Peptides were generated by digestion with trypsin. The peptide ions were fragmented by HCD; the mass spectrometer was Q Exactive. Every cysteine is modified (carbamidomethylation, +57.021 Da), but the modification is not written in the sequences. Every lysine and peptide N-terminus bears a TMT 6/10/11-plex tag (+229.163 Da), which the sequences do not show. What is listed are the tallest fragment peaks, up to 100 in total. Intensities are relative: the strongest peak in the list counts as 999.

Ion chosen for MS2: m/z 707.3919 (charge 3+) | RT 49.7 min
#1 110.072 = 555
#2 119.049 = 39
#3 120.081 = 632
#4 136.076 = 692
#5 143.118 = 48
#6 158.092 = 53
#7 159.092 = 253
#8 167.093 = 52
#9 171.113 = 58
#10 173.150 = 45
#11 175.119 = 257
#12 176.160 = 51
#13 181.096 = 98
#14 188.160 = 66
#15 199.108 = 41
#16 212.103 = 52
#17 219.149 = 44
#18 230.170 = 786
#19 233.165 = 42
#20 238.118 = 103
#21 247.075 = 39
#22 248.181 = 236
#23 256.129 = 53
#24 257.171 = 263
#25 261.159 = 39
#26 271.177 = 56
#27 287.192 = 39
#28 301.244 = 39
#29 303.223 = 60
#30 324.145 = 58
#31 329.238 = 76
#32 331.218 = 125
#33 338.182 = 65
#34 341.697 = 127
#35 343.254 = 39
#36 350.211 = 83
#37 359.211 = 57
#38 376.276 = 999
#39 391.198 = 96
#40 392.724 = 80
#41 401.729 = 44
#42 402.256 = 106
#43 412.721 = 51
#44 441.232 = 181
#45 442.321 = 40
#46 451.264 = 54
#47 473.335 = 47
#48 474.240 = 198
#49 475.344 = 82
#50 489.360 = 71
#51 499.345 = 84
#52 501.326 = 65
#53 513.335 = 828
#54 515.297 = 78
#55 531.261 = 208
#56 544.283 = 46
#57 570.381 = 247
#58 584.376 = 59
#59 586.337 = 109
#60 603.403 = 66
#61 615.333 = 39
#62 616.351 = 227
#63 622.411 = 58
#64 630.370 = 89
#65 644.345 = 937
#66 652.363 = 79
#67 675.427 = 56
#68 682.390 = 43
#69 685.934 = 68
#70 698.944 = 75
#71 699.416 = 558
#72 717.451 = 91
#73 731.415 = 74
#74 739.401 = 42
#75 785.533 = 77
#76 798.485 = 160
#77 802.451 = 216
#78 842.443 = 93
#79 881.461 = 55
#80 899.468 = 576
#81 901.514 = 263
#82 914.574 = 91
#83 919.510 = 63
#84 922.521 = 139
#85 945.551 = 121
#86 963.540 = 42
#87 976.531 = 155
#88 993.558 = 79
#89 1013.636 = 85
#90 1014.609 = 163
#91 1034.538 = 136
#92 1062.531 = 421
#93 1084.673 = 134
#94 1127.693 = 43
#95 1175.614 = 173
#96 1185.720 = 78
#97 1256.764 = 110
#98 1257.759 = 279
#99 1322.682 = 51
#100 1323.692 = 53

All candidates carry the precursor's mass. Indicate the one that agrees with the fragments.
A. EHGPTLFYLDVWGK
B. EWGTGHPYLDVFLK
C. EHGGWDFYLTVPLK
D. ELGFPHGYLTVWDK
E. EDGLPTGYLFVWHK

E, which is EDGLPTGYLFVWHK. The counts of b and y ions that match are 3 for A, 3 for B, 3 for C, 2 for D and 16 for E.

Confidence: 0.99
Fragment ions: 376.276: y1; 513.335: y2; 257.171: y2++; 699.416: y3; 350.211: y3++; 798.485: y4; 945.551: y5; 359.211: b1; 474.240: b2; 531.261: b3; 644.345: b4; 842.443: b6; 899.468: b7; 1062.531: b8; 1175.614: b9; 1322.682: b10; 682.390: y3-NH3; 341.697: y3-NH3++; 881.461: b7-H2O; 331.218: a1; 616.351: a4; 1034.538: a8; 143.118: internal-GL-CO; 171.113: internal-GL; 181.096: internal-PT-H2O; 199.108: internal-PT; 233.165: internal-LF-CO; 238.118: internal-PTG-H2O; 256.129: internal-PTG; 261.159: internal-LF; 324.145: internal-WH; 110.072: H immonium; 120.081: F immonium; 136.076: Y immonium; 159.092: W immonium; 230.170: whole tag; 1323.692: b10 isotope